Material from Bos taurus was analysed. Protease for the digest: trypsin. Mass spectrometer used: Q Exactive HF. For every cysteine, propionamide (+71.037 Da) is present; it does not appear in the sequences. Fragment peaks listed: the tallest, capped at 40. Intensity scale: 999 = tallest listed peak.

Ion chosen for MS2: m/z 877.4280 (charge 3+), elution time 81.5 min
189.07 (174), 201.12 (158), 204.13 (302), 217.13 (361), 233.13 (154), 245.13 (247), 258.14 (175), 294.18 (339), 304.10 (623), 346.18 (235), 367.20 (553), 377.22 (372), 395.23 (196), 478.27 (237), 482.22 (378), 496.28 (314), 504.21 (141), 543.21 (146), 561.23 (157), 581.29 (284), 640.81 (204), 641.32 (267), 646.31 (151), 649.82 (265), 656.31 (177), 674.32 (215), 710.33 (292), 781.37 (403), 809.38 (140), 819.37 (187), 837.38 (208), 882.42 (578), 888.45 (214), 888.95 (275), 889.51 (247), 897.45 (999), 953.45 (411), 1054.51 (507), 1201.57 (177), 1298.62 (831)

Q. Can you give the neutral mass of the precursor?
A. 2629.262 Da. Working: subtract the proton mass 1.00728 from the m/z, then multiply by 3.

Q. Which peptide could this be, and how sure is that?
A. {"GMDLSGIYPPVTTPFTATAEVDYGK": "99%"}

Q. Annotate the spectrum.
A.
m/z 204.13: y2
m/z 367.20: y3
m/z 482.22: y4
m/z 581.29: y5
m/z 710.33: y6
m/z 781.37: y7
m/z 882.42: y8
m/z 953.45: y9
m/z 1054.51: y10
m/z 1201.57: y11
m/z 1298.62: y12
m/z 649.82: y12++
m/z 897.45: y17++
m/z 189.07: b2
m/z 304.10: b3
m/z 504.21: b5
m/z 561.23: b6
m/z 674.32: b7
m/z 837.38: b8
m/z 640.81: y12-H2O++
m/z 888.45: y17-H2O++
m/z 656.31: b7-H2O
m/z 819.37: b8-H2O
m/z 809.38: a8
m/z 201.12: internal LS
m/z 217.13: internal PF-CO
m/z 245.13: internal PF
m/z 258.14: internal LSG
m/z 294.18: internal PPV
m/z 346.18: internal TPF
m/z 395.23: internal PPVT
m/z 496.28: internal PPVTT
m/z 888.95: y17-H2O++ M+1

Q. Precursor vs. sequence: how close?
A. theoretical_mz=877.4280; error=0.0 ppm.